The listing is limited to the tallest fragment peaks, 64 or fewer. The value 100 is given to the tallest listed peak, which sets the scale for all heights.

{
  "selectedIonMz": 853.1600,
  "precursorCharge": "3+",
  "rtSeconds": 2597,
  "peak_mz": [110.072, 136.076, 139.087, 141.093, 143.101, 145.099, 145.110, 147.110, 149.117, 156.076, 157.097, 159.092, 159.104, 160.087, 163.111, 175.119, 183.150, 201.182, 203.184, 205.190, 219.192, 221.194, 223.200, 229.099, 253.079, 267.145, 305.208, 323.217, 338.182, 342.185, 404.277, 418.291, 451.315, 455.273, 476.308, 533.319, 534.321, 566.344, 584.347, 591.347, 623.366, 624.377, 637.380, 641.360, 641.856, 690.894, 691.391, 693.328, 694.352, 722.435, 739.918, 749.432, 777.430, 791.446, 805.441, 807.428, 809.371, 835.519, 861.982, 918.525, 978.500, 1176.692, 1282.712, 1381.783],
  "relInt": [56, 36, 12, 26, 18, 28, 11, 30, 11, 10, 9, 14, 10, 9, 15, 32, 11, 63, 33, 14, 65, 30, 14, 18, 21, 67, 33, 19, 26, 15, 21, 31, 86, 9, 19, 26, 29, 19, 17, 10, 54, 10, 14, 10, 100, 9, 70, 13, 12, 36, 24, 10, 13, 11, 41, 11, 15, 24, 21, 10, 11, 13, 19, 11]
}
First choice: (itraq8)-VK(itraq8)DTDDVPMILVGN(deam)K(itraq8)
Posterior probability: 0.99
Next best: nothing close
Chemical formula: C92[13C]21H193N26[15N]3O34S
Precursor mass error: -0.8 ppm
Explained intensity: 38%
Measured neutral mass: 2556.458 Da
Fragment ions: {"342.185": "int. PMI", "404.277": "b1", "451.315": "y1", "476.308": "b3 2+", "566.344": "y2", "584.347": "b5 2+", "623.366": "y3", "641.856": "b6 2+", "691.391": "b7 2+", "722.435": "y4", "739.918": "b8 2+", "805.441": "b9 2+", "835.519": "y5", "861.982": "b10 2+", "918.525": "b11 2+", "1176.692": "y8", "1282.712": "b6", "1381.783": "b7"}

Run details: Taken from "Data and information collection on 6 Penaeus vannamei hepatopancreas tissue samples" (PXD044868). The biological material was derived from Penaeus vannamei. Peptides were produced with trypsin as the protease. These spectra were measured on Q Exactive HF.